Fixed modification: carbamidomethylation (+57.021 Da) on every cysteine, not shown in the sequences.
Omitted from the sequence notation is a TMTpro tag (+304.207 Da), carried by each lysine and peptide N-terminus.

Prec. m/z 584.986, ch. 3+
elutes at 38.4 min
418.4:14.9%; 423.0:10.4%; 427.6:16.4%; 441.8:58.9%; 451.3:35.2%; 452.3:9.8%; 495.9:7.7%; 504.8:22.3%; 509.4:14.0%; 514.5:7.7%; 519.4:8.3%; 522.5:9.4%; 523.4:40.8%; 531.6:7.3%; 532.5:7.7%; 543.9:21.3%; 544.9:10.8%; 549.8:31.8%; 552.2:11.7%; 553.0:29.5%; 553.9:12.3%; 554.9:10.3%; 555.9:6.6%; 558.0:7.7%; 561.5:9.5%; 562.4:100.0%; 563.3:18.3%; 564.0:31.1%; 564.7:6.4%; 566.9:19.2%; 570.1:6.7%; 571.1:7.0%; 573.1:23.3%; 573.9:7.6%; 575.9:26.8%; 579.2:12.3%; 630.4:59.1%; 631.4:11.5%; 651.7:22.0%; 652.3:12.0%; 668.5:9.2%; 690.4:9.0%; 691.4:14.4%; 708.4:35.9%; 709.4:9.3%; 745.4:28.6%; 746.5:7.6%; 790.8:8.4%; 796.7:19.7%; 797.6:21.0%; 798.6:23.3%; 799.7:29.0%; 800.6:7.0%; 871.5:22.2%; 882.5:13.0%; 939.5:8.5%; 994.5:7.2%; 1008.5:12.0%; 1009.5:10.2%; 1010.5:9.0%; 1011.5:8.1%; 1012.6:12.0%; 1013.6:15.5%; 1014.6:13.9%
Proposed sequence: LPDDHYQEK
Confidence: 0.99
Chemical formula: C66[13C]14H123N15[15N]4O24
Calculated monoisotopic mass: 1751.9339 Da
Ions assigned:
y6++ 562.4
b3+ 630.4
b5++ 441.8
b6++ 523.4
y3+ 708.4
y1+ 451.3
b4+ 745.4
y5++ 504.8
y4+ 871.5
b1+ 418.4
y3-NH3+ 691.4
b5+ 882.5
y5+ 1008.5
b3+ isotope 631.4
y1+ isotope 452.3
y3+ isotope 709.4
y8++ 668.5
y5-H2O++ 495.9
b4+ isotope 746.5

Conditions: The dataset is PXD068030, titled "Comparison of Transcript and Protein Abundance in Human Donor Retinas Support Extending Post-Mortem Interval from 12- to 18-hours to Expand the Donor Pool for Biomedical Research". The sample is from Homo sapiens. Conditions of this sample: material: retina (macular punch inferior to fovea); mixed in multiplex: post-mortem interval 12 h and 18 h, 7 donors; fraction: high pH fraction 21% acetonitrile. The protease here was trypsin. Acquired on Orbitrap Eclipse with CID. Low-resolution MS/MS; allow 0.5 m/z on fragment masses.